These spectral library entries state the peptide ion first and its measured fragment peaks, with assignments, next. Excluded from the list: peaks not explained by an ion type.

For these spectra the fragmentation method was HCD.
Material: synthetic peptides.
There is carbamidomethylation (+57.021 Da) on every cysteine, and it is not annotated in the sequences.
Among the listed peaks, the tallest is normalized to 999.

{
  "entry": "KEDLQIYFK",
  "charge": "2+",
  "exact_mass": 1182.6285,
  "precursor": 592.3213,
  "m_z": [120.081, 129.102, 130.086, 136.076, 147.113, 240.134, 241.116, 242.149, 258.144, 276.171, 277.152, 283.144, 294.181, 311.139, 340.149, 355.162, 356.145, 357.177, 358.160, 373.172, 405.212, 457.244, 470.261, 570.329, 583.314, 583.809, 596.302, 597.288, 614.315, 681.365, 698.386, 699.404, 709.388, 710.374, 727.399, 811.472, 862.467, 873.437, 890.464, 909.466, 926.498, 1009.536, 1037.531, 1055.541],
  "int": [223, 999, 210, 325, 449, 174, 65, 82, 75, 93, 42, 61, 556, 33, 32, 42, 71, 181, 32, 100, 38, 476, 134, 205, 27, 459, 29, 206, 200, 65, 128, 97, 38, 158, 355, 178, 60, 78, 238, 33, 518, 30, 138, 618],
  "ann": ["imm. F", "y1-H2O", "y1-NH3", "imm. Y", "y1", "b2-H2O", "b2-NH3", "internal LQ", "b2", "y2-H2O", "y2-NH3", "internal YF-CO", "y2", "internal YF", "internal EDL-H2O", "b3-H2O", "b3-NH3", "internal DLQ", "internal EDL", "b3", "internal QIY", "y3", "internal DLQI", "y4", "prec-H2O^2+", "prec-NH3^2+", "b5-H2O", "b5-NH3", "b5", "y5-NH3", "y5", "a6", "b6-H2O", "b6-NH3", "b6", "y6", "a7", "b7-NH3", "b7", "y7-NH3", "y7", "a8", "b8", "y8"]
}
Conf.: 0.99